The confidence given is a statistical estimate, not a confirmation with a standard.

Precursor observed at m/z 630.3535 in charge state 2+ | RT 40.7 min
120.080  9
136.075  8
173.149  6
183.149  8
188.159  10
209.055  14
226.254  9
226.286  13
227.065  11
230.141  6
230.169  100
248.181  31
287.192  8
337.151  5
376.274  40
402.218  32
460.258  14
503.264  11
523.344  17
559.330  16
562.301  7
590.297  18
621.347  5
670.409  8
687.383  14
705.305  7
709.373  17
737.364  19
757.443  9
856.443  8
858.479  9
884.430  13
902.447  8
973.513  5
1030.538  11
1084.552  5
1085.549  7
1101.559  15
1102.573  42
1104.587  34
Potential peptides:
- (+229.16)-GDTSFFK(+229.16) (confidence 0.99)
Modifications: a TMT 6/10/11-plex tag on the N-terminus and a TMT 6/10/11-plex tag on K7; Theoretical neutral mass: 1258.6963 Da; Cleavages seen: 6 of 6; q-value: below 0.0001; Residues whose order the peaks leave open: none
Fragment ions: {"376.274": "y1", "523.344": "y2", "670.409": "y3", "757.443": "y4", "858.479": "y5", "973.513": "y6", "287.192": "b1", "402.218": "b2", "503.264": "b3", "590.297": "b4", "737.364": "b5", "884.430": "b6", "562.301": "a4", "709.373": "a5", "621.347": "parent-H2O++", "120.080": "immonium F", "230.169": "cleaved tag"}

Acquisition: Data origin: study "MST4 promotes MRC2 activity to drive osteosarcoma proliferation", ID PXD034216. The sample under study is from Homo sapiens. Enzyme used for proteolysis: trypsin. Setup: Orbitrap Fusion, HCD.